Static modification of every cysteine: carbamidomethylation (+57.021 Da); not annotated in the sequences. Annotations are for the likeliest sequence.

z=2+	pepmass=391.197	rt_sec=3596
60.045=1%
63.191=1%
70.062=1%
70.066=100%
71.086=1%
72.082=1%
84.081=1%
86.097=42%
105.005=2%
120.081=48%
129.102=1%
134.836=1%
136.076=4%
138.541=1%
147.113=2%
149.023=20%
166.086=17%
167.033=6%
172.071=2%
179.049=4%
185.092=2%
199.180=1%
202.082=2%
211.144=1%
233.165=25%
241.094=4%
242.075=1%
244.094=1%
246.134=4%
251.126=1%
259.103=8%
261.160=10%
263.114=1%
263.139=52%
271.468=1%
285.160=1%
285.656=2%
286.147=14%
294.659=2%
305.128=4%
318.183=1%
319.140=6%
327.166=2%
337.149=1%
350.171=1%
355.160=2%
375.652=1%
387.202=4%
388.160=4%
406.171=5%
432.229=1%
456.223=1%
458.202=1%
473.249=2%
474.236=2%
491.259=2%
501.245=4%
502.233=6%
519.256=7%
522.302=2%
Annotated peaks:
m/z 166.086: y1+ +F
m/z 263.139: y2+ +P
m/z 350.171: y3+ +S
m/z 261.160: b2+ +LF
m/z 318.183: b3+ +G
m/z 432.229: b4+ +N
m/z 519.256: b5+ +S
m/z 501.245: b5-H2O+
m/z 502.233: b5-NH3+
m/z 233.165: a2+
m/z 491.259: a5+
m/z 172.071: int(GN)
m/z 185.092: int(SP)
m/z 202.082: int(NS)
m/z 241.094: int(GNS-H2O)
m/z 259.103: int(GNS)
m/z 319.140: int(FGN)
m/z 406.171: int(FGNS)
m/z 60.045: immonium S
m/z 70.066: immonium P
m/z 86.097: immonium L/I
m/z 120.081: immonium F
Suggested sequence: LFGNSPF 0.90
Elemental formula: C38H52N8O10
Matched intensity: 77%
Bond coverage: 5 of 6
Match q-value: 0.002

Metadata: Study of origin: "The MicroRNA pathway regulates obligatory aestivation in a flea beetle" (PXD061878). organism=Psylliodes chrysocephalus. Experimental condition: material: whole body, adult females (pool of 4). Enzyme used for proteolysis: trypsin. Mass spectrometer: Q Exactive. Fragmentation method: HCD.